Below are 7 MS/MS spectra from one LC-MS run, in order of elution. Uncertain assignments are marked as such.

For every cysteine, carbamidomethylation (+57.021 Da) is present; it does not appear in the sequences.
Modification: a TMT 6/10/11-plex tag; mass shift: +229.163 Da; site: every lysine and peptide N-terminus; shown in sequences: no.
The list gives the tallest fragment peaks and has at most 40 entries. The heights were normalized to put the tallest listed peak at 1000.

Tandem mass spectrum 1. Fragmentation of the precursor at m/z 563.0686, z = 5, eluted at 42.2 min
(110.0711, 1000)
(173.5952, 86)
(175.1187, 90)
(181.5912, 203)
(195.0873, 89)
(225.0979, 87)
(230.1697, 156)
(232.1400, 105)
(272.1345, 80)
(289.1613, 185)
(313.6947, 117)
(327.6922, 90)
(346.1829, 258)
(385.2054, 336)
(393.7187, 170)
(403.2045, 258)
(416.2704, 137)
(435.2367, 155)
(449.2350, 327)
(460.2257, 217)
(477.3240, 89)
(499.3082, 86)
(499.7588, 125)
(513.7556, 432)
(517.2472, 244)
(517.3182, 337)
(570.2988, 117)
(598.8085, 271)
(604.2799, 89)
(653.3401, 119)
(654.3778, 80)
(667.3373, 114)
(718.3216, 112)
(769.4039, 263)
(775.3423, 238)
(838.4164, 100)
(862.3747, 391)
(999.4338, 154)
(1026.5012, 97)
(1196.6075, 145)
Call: VSTHDQELGHLNN(deam)HHSGGGSGGGGGGR
Estimated confidence: uncertain, 50%
Other candidates: VSTHDQELGHLN(deam)NHHSGGGSGGGGGGR - uncertain, 40%
Observed mass: 2810.307 Da
Labelled peaks under the best match: Imm-H 110.0711, b7^2 513.7556, y12 862.3747, b3 517.3182, b5^2 385.2054, b6^2 449.2350, b9^2 598.8085, b5 769.4039, y5 403.2045, y4 346.1829, y7 517.2472, y11 775.3423, y6 460.2257, y3 289.1613, whole tag 230.1697, y13 999.4338, b9 1196.6075, b2 416.2704, b8^2 570.2988, b10^2 667.3373, y10 718.3216, y2 232.1400, b13^2 838.4164, b7 1026.5012, b4^2 327.6922, y1 175.1187, GH internal 195.0873, y8 604.2799, HS internal 225.0979, b3-H2O 499.3082, y4^2 173.5952, b4 654.3778, y3-NH3 272.1345

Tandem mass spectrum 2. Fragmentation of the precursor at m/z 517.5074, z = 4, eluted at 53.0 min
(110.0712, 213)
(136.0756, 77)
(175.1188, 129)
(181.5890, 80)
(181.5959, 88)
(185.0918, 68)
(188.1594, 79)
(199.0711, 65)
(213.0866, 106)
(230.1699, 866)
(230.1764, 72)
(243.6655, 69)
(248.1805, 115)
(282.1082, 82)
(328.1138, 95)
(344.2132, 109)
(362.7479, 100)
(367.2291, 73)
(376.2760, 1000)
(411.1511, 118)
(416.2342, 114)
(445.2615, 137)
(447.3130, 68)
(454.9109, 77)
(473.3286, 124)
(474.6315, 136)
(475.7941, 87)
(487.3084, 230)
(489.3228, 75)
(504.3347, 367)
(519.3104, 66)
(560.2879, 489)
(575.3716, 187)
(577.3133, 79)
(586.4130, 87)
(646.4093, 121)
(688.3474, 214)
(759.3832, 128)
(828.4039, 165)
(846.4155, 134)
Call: NTDQASM(ox)PDN(deam)TAAQK
Estimated confidence: favoured, 65%
Other candidates: NTDQASMP(ox)DN(deam)TAAQK - outside chance, 30%
Positional isomers that this scan does not fully resolve.
Observed mass: 2066.000 Da
Labelled peaks under the best match: y1 376.2760, whole tag 230.1699, b3 560.2879, y2 504.3347, y2-NH3 487.3084, b4 688.3474, y3 575.3716, b6-H2O 828.4039, b2 445.2615, b6 846.4155, b5 759.3832, y4 646.4093, b1 344.2132, PD internal 213.0866, PDN(deam) internal 328.1138, PD-CO internal 185.0918

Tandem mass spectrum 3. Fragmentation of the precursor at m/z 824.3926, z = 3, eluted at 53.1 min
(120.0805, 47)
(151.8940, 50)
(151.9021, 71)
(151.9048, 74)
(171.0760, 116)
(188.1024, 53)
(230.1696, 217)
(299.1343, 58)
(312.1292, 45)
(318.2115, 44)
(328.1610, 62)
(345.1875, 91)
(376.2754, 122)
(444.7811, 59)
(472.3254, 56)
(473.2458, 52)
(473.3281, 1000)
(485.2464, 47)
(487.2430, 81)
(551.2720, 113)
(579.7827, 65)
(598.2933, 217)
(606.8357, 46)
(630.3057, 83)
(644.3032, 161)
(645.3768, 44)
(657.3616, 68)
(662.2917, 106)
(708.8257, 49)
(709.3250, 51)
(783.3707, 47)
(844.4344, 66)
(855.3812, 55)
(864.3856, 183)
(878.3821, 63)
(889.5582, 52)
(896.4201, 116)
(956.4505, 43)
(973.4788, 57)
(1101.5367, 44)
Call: AREEEEQGEEGGD(-h2o)GAAGDPK
Estimated confidence: favoured, 80%
Observed mass: 2470.156 Da
Labelled peaks: y2 473.3281, whole tag 230.1696, b9^2 644.3032, y1 376.2754, b7^2 551.2720, b6^2 487.2430, b5 844.4344, b8^2 579.7827, b15^2 878.3821, b6 973.4788, b10^2 M+1 709.3250, b10^2 708.8257, y4 645.3768, b7 1101.5367, b6-NH3 956.4505

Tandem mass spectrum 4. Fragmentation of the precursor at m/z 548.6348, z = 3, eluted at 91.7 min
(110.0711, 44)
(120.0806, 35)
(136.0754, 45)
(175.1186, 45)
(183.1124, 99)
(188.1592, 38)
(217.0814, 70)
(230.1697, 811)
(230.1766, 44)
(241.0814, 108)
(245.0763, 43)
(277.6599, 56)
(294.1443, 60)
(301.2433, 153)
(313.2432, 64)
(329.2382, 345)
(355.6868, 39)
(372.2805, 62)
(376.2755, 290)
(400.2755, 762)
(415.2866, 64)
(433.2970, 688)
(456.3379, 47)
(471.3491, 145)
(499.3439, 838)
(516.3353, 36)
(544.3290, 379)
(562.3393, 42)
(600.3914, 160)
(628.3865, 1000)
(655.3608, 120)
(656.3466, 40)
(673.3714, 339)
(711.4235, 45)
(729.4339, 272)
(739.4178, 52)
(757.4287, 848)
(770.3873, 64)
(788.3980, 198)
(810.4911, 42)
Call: VAVEEVDE(-h2o)EGK
Estimated confidence: favoured, 65%
Other candidates: VAVEEVDEE(-h2o)GK - outside chance, 20%
Positional isomers that this scan does not fully resolve.
Observed mass: 1642.883 Da
Labelled peaks under the best match: b4 628.3865, b5 757.4287, b3 499.3439, whole tag 230.1697, b2 400.2755, y2 433.2970, y3-H2O 544.3290, b1 329.2382, y4 673.3714, y1 376.2755, a5 729.4339, y5 788.3980, a4 600.3914, a1 301.2433, a3 471.3491, y4-H2O 655.3608, E(-h2o)E internal 241.0814, y2-H2O 415.2866, y5-H2O 770.3873, a2 372.2805, b5-H2O 739.4178, y3 562.3393, y4-NH3 656.3466

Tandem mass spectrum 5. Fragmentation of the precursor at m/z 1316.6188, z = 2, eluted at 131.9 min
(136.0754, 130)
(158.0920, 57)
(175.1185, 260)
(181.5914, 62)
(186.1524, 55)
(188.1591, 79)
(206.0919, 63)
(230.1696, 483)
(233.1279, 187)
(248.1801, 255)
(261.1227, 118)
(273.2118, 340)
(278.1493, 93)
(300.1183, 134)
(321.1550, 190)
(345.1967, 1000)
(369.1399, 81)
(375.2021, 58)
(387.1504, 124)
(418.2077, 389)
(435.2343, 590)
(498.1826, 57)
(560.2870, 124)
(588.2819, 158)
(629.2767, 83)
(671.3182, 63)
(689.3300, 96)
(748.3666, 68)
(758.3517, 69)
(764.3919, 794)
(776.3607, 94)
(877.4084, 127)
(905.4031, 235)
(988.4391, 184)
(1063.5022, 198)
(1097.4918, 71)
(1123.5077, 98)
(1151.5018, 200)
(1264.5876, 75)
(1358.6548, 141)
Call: N(deam)GGETSEM(ox)YLIQPSDSIEPYR
Estimated confidence: probable, 90%
Modifications: deamidation on N1 and oxidation on M8; Cleavages seen: 9 of 20; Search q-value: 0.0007; Observed mass: 2631.223 Da; Order not shown by the fragments: G2-E4, M8-Q12, P13-D15, S16-E18, P19-Y20
Labelled peaks: b1 345.1967, y6 764.3919, y3 435.2343, whole tag 230.1696, y3-NH3 418.2077, y1 175.1185, b7 905.4031, b9-CH4SO 1151.5018, y9 1063.5022, y2-NH3 321.1550, PY-CO internal 233.1279, b8-CH4SO 988.4391, b4 588.2819, PSD internal 300.1183, Imm-Y 136.0754, a7 877.4084, a4 560.2870, PSDS internal 387.1504, PY internal 261.1227, b5 689.3300, b6 776.3607, PSDSIE internal 629.2767, b10-CH4SO 1264.5876, b6-H2O 758.3517, a6 748.3666, b5-H2O 671.3182, y1-NH3 158.0920

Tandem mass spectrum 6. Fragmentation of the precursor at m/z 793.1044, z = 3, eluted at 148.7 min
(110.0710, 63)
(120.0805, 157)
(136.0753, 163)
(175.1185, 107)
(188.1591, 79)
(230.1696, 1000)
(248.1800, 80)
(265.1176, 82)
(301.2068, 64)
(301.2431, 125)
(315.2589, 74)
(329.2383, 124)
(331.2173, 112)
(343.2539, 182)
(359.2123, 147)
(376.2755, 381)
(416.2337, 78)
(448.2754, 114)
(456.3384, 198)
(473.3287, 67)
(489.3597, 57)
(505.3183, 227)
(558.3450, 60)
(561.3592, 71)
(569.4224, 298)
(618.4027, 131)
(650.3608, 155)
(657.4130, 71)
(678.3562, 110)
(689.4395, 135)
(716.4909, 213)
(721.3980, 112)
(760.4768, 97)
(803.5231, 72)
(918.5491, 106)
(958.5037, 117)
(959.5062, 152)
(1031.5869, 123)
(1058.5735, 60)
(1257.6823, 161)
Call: LLLFSDGN(-nh3)SQGTTAAAIEK
Estimated confidence: uncertain, 50%
Other candidates: LLLFSDGNSQ(-nh3)GTTAAAIEK - outside chance, 20%
Positional isomers that this scan does not fully resolve.
Observed mass: 2376.291 Da
Labelled peaks under the best match: whole tag 230.1696, y1 376.2755, b3 569.4224, y2 505.3183, b4 716.4909, b2 456.3384, b1 343.2539, Imm-F 120.0805, y4 689.4395, y3 618.4027, b6 918.5491, y5 760.4768, a1 315.2589, b5 803.5231

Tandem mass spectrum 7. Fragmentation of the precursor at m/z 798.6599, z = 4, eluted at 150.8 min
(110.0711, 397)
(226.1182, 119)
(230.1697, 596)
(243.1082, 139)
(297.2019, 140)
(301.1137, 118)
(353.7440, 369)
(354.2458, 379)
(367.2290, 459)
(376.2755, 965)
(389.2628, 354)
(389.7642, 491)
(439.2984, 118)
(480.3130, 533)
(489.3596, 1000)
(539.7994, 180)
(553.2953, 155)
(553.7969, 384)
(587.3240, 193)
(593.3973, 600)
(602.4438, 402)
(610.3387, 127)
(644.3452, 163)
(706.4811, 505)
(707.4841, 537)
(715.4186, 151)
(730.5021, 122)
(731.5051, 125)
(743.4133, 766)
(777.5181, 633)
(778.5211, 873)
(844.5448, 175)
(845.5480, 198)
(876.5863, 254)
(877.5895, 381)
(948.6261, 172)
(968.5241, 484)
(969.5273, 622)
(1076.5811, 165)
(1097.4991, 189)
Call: EIAEAYLGHPVSN(deam)AVITVPAYFNDSQR
Estimated confidence: uncertain, 40%
Observed mass: 3190.610 Da
Labelled peaks: b5 743.4133, whole tag 230.1697, Imm-H 110.0711, y9 1097.4991, b8 1076.5811, a5 715.4186

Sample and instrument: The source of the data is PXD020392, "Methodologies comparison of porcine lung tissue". The sample originates from Sus scrofa domesticus. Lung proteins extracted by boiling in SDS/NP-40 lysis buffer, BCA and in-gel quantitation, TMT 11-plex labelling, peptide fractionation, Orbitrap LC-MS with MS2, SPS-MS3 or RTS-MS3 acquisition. Conditions of this sample: material: lung tissue; tmt mix: control and hydrogen sulfide inhalation lung samples; fraction: fraction 4. The protein sample was treated with trypsin for digestion. The instrument in this experiment was Orbitrap Fusion Lumos; ions were fragmented by HCD.